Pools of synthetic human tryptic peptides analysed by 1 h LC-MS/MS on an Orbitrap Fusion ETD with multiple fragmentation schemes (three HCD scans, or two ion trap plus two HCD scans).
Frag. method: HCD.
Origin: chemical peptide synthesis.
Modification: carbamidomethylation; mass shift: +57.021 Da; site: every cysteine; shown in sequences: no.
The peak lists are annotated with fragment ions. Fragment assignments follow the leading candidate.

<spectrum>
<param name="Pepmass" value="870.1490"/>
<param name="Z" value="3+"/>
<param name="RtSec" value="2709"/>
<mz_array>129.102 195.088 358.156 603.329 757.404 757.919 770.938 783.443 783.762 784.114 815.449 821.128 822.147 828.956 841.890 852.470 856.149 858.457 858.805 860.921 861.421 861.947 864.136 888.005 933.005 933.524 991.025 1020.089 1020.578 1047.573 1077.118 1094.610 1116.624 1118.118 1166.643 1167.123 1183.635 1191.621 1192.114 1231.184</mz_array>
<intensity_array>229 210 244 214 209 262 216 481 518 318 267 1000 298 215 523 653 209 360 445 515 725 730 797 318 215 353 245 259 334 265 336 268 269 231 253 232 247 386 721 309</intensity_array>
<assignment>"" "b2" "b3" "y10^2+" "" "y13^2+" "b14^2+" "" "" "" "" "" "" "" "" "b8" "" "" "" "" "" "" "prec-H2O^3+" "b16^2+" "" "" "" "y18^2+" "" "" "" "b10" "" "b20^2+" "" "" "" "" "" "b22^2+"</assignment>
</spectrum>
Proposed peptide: GHYVIGPKIEIPVHYAGQFKLLE - 90%
Modifications: none | Calculated mass: 2607.4213 Da | Precursor mass error: +1.5 ppm | Cleavages seen: 10 of 22 | Measured neutral mass: 2607.425 Da